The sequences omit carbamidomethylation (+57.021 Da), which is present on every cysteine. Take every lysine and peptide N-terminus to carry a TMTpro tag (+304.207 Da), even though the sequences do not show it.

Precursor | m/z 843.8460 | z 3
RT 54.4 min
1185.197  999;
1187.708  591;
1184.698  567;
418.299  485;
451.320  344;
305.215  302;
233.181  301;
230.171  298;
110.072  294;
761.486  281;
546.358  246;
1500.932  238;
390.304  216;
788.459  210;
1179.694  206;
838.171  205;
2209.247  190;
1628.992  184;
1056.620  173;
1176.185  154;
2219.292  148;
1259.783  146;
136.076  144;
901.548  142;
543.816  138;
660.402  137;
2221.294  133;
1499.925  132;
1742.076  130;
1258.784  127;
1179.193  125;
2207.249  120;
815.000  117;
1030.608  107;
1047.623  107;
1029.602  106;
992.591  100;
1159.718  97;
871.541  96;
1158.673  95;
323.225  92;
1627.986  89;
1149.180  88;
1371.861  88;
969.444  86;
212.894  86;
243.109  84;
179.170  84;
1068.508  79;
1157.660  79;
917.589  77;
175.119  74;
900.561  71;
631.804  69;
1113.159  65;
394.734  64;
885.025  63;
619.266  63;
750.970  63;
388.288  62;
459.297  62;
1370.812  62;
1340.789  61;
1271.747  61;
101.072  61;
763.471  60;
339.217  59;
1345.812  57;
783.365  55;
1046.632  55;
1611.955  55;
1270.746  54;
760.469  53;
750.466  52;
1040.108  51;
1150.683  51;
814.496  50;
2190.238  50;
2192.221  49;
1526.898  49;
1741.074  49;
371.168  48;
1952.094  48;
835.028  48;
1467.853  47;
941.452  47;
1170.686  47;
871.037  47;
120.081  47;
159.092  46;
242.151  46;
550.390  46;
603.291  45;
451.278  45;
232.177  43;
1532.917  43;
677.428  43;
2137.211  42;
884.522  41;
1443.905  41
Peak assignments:
418.299: b(1)
451.320: y(1)
305.215: whole tag
761.486: y(4)
546.358: b(2)
1500.932: y(11)+i
390.304: a(1)
788.459: b(4)
838.171: prec-NH3^3
1628.992: y(12)
1056.620: y(16)^2
1259.783: y(8)+i
901.548: b(5)
660.402: b(3)
1499.925: y(11)
1742.076: y(13)
1258.784: y(8)
815.000: y(12)^2
1030.608: y(6)-NH3+i
1047.623: y(16)-H2O^2
1029.602: y(6)-NH3
992.591: y(15)^2
1159.718: y(7)
871.541: y(13)^2
1371.861: y(9)
917.589: y(5)
900.561: y(5)-NH3
885.025: b(13)^2
750.970: y(11)^2+i
459.297: y(5)^2
1370.812: b(10)
1271.747: b(9)
101.072: immonium Q
1046.632: y(6)
1611.955: y(12)-NH3
760.469: a(4)
750.466: y(11)^2
1040.108: b(16)^2
371.168: internal QNQ
242.151: internal GAI
550.390: y(2)
677.428: y(9)-H2O^2
884.522: b(5)-NH3
Assignment: LQNQLQ(+0.98)GAIVIERPNVK - 60%
Neutral mass: 2528.516 Da

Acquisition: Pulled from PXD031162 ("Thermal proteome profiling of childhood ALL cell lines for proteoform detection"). The biological material was derived from Homo sapiens. Experimental condition: material: cells; health: childhood B cell precursor acute lymphoblastic leukemia; extract: soluble protein after heat treatment; fraction: 55. Digestion of the proteins employed trypsin. For these measurements the instrument was Q Exactive HF and fragmentation was done by HCD.